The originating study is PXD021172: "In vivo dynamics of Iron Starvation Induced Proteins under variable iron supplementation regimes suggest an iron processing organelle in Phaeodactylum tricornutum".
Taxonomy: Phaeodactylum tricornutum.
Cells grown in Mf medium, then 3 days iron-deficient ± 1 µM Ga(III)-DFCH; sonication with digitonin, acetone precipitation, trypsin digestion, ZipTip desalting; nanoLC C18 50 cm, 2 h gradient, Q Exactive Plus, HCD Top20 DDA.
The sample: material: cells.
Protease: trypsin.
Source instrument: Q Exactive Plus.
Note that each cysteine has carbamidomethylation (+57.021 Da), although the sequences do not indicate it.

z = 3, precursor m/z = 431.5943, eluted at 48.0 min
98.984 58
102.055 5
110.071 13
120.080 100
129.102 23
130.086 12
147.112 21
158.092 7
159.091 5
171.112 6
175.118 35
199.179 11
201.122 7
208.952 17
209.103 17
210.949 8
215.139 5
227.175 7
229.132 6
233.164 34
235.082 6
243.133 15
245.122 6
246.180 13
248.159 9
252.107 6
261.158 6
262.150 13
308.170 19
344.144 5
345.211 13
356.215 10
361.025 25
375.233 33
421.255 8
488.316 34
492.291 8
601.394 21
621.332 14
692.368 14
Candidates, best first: {"AHVLAEALLLSR": 0.99}
Formula: C58H101N17O16
Precursor error: -0.1 ppm
Matched intensity: 33%
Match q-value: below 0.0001
Taxon: Phaeodactylum tricornutum
Observed mass: 1291.761 Da
Residues whose order the peaks leave open: A1-H2
Peaks accounted for: 102.06 -> imm(E); 110.07 -> imm(H); 158.09 -> y1-NH3+; 175.12 -> y1+; 209.10 -> b2+; 245.12 -> y2-NH3+; 262.15 -> y2+; 308.17 -> b3+; 375.23 -> y3+; 421.26 -> b4+; 488.32 -> y4+; 492.29 -> b5+; 621.33 -> b6+; 692.37 -> b7+